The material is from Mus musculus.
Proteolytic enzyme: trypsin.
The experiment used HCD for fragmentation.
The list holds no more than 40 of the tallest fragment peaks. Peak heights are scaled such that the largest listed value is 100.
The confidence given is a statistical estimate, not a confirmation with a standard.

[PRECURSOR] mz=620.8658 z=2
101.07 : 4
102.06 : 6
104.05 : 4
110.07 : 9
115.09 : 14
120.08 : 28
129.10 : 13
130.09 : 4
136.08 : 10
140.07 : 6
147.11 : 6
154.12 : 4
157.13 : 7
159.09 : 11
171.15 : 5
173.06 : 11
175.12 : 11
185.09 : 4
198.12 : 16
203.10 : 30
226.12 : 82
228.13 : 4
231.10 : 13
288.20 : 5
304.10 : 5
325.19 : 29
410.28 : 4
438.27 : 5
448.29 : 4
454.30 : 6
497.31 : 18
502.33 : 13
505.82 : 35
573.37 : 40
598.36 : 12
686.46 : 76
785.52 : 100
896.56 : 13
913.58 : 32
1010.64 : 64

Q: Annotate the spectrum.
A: 175.12 = y1; 288.20 = y2; 502.33 = y4; 573.37 = y5; 686.46 = y6; 785.52 = y7; 913.58 = y8; 1010.64 = y9; 505.82 = y9++; 231.10 = b2; 896.56 = y8-NH3; 448.29 = y8-H2O++; 497.31 = y9-NH3++; 203.10 = a2; 198.12 = int. PQ-CO; 226.12 = int. PQ; 228.13 = int. QV; 325.19 = int. PQV; 438.27 = int. PQVL; 101.07 = immonium Q; 102.06 = immonium E

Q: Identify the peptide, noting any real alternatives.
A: TEPQVLATLLR (prob. 99%)

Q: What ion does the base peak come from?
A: The peak at m/z 785.52 is y7: the last 7 residues (VLATLLR), charge 1+.

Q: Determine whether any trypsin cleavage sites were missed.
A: None were missed.

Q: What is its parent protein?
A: Importin-4 (Ipo4, Q8VI75), residues 978 to 988.

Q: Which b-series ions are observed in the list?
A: b2.